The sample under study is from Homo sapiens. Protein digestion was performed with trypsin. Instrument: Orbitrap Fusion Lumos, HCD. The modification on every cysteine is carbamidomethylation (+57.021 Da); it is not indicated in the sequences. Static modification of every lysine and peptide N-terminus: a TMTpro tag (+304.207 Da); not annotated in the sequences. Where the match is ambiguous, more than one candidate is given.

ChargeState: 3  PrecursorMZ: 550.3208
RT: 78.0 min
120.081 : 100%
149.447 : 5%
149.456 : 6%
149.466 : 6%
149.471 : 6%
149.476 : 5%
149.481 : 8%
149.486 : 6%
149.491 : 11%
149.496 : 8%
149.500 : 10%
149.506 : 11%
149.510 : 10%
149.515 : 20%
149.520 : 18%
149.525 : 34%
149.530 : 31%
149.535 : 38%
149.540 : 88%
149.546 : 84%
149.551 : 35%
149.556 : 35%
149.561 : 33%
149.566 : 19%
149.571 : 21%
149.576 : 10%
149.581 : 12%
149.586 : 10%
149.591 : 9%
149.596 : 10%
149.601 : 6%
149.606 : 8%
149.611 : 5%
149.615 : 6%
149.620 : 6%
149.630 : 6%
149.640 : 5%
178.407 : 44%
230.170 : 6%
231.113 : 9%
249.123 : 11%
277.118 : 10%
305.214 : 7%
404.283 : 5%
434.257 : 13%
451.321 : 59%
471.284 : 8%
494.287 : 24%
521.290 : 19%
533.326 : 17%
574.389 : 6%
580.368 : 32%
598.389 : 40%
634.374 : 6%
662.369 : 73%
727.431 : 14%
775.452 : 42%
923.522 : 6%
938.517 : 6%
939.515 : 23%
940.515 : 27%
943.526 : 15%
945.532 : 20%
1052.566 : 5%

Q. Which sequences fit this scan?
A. EVELFEFK
Est. probability: 99%

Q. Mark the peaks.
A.
immonium F: 120.08
whole tag: 305.21
b1: 434.26
y1: 451.32
b2: 533.33
y2: 598.39
a3: 634.37
b3: 662.37
y3: 727.43
b4: 775.45

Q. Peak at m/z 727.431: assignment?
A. The peak at m/z 727.431 is assigned to y3, which represents the last 3 residues (EFK), charge 1+.

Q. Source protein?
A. Peptidyl-prolyl cis-trans isomerase FKBP4 (FKBP4, Q02790), residues 131 to 138.